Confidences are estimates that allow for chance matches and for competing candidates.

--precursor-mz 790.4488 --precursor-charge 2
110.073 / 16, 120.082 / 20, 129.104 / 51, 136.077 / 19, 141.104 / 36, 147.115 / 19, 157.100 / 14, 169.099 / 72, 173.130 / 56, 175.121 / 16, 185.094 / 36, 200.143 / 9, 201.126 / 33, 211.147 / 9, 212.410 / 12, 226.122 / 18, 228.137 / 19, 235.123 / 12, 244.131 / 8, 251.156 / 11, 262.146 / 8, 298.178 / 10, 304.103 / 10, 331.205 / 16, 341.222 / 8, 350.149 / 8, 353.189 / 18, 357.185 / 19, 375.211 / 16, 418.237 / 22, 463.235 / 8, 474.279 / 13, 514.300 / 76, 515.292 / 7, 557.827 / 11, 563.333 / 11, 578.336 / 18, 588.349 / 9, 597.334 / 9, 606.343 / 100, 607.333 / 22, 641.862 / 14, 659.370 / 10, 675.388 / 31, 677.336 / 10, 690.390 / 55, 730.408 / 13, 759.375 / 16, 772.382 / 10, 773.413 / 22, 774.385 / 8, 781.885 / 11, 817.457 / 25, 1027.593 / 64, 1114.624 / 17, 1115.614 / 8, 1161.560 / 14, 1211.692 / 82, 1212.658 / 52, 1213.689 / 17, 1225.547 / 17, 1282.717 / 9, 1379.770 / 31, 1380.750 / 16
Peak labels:
129.104: y1-H2O
147.115: y1
173.130: a2
201.126: b2
298.178: b3
331.205: y3
353.189: internal PAPS
418.237: y4
514.300: y11++
597.334: y13-H2O++
606.343: y13++
641.862: y14++
690.390: y15++
817.457: y9
1027.593: y11
1114.624: y12
1282.717: y14
1379.770: y15
Peptide matches: {"TVPAPSPLSAAAVSPSK": "almost certain, 99%"}
PTMs: none | Chemical formula: C70H118N18O23 | Monoisotopic mass: 1578.8617 Da | Error: +13.5 ppm | Bond coverage: 9 of 16 | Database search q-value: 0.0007 | Organism: Homo sapiens | Observed mass: 1578.883 Da | Termini: one end was not made by the enzyme | Stretches of unproven order: T1-V2, P7-L8, S9-V13, P15-S16

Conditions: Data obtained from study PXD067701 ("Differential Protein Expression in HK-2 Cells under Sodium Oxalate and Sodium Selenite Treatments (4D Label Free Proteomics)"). The origin of the sample is Homo sapiens. Recorded for this sample: strain: HK-2; material: cells. Protease used: trypsin. Instrument used: Q Exactive. Fragmentation used: HCD.